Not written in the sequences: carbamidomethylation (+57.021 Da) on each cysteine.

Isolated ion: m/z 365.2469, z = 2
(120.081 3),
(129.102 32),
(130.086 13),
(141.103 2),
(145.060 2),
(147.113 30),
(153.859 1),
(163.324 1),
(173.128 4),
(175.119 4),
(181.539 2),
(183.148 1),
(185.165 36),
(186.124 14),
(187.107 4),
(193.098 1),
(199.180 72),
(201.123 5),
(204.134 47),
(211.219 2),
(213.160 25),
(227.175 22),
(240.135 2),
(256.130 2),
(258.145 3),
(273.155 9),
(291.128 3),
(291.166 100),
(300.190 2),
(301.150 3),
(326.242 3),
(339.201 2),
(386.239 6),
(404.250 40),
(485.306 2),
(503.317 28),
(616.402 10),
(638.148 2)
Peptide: LLVLSGK (confidence 50%); alternatively ILVLSGK (confidence 50%)
The sequence fits with Ile and with Leu.
Neutral mass: 728.479 Da
Explained peaks under the best match: y1 147.113 | y2 204.134 | y3 291.166 | y4 404.250 | y5 503.317 | y6 616.402 | b2 227.175 | b3 326.242 | y1-H2O 129.102 | y1-NH3 130.086 | y2-H2O 186.124 | y2-NH3 187.107 | y3-H2O 273.155 | y4-H2O 386.239 | y5-H2O 485.306 | y6-NH3^2 300.190 | a2 199.180 | internal SG 145.060 | internal LS-CO 173.128 | internal LV-CO 185.165 | internal LS 201.123 | internal LV 213.160 | internal LSG-H2O 240.135 | internal LSG 258.145

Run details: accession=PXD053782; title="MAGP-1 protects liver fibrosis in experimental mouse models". Organism: Mus musculus. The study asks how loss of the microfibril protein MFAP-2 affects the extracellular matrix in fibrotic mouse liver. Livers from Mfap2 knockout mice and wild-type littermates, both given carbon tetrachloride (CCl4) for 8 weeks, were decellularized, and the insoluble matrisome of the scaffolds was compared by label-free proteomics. Experimental condition: material: liver extracellular matrix scaffold; genotype: wild type (Mfap2+/+ littermate); treatment: carbon tetrachloride (CCl4) injection; time: 8 weeks of CCl4; extract: decellularized insoluble matrix, in-solution digest. The proteins had been digested by trypsin. Peptides were fragmented with HCD and the spectra were recorded on LTQ Orbitrap Elite.